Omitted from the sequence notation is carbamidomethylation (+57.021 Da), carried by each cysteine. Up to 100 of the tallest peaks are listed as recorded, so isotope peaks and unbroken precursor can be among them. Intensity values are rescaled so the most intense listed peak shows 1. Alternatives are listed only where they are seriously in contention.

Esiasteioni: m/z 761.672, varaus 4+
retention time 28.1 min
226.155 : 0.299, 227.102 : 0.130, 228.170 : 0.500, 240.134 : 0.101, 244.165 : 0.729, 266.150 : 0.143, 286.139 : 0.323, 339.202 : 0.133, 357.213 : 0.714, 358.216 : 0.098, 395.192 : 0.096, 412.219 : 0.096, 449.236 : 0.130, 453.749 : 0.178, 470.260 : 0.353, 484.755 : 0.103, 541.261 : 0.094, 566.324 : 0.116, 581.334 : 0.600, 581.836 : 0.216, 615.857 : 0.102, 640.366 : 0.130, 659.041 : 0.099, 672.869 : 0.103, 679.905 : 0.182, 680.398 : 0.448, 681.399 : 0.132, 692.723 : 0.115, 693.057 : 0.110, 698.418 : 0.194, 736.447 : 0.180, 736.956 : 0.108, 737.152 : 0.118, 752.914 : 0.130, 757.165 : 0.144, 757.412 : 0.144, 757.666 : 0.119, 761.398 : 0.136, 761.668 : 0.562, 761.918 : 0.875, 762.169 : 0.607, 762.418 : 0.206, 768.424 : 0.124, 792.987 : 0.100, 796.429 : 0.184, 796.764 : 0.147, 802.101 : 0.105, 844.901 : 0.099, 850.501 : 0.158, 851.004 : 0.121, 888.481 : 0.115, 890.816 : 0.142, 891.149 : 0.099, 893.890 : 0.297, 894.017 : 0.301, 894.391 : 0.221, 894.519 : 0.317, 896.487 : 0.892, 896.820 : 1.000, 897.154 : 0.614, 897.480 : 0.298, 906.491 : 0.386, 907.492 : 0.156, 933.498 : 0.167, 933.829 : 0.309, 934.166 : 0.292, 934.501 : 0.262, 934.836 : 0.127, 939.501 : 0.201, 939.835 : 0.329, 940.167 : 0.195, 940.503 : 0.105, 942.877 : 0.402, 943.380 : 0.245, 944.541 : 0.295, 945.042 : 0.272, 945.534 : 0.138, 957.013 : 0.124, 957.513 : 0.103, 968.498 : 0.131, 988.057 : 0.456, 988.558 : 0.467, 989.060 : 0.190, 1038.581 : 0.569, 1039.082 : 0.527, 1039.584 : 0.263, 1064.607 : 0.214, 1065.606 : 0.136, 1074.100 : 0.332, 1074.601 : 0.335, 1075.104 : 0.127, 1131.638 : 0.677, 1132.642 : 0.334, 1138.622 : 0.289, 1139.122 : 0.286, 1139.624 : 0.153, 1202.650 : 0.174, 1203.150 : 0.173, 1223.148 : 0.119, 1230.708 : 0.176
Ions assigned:
y2-H2O+: 226.16
int EP: 227.10
b2+: 228.17
y2+: 244.17
b3-H2O+: 339.20
b3+: 357.21
b3+ isotope: 358.22
int PSVQ: 412.22
b8++: 449.24
y8++: 453.75
y4+: 470.26
b9++: 484.76
int PSVQE: 541.26
y10++: 566.32
y11++: 615.86
b6+: 640.37
y18+++: 659.04
y12++: 679.91
y6+: 680.40
y6+ isotope: 681.40
y19+++: 692.72
y19+++ isotope: 693.06
y13++: 736.45
p-H2O++++: 757.17
p-NH3++++: 757.41
p-NH3++++ isotope: 757.67
p++++: 761.67
p++++ isotope: 761.92
p++++ 2nd isotope: 762.17
p++++ 3rd isotope: 762.42
b7+: 768.42
y14++: 792.99
y22+++: 802.10
y15++: 850.50
y15++ isotope: 851.00
y8-H2O+: 888.48
y16++: 894.02
y16++ isotope: 894.52
y25+++: 896.49
y25+++ isotope: 896.82
y25+++ 2nd isotope: 897.15
y8+: 906.49
y8+ isotope: 907.49
y26+++: 939.50
y26+++ isotope: 939.84
y26+++ 2nd isotope: 940.17
a9+: 940.50
y17++: 944.54
y17++ isotope: 945.04
b18++: 957.01
b18++ isotope: 957.51
b9+: 968.50
y18++: 988.06
y18++ isotope: 988.56
y18++ 2nd isotope: 989.06
y19++: 1038.58
y19++ isotope: 1039.08
y19++ 2nd isotope: 1039.58
y20++: 1074.10
y20++ isotope: 1074.60
y20++ 2nd isotope: 1075.10
y10+: 1131.64
y10+ isotope: 1132.64
y21++: 1138.62
y21++ isotope: 1139.12
y21++ 2nd isotope: 1139.62
y22++: 1202.65
y22++ isotope: 1203.15
y11+: 1230.71
Sequences that fit:
1. VKEPSVQEATSTSDILKVPKPEPIPEPK	very high
PTMs: none; Elemental formula: C136H227N33O45; Calculated monoisotopic mass: 3042.6489 Da; Matched intensity: 76%; Protein match: Serine/arginine repetitive matrix protein 1 (SRRM1, Q8IYB3); Location: 230-257; Precursor neutral mass: 3042.659 Da; Order not fixed by the main ion series: V1-K2, P4-V6, P19-K20, P21-E22, P23-I24, P25-E26, P27-K28

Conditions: Taxonomy: Homo sapiens. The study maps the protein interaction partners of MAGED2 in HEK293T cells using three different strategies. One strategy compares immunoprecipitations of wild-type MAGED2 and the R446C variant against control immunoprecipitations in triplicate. Sample details: strain: HEK293T; material: cells. The proteins had been digested by trypsin. Fragmentation: HCD.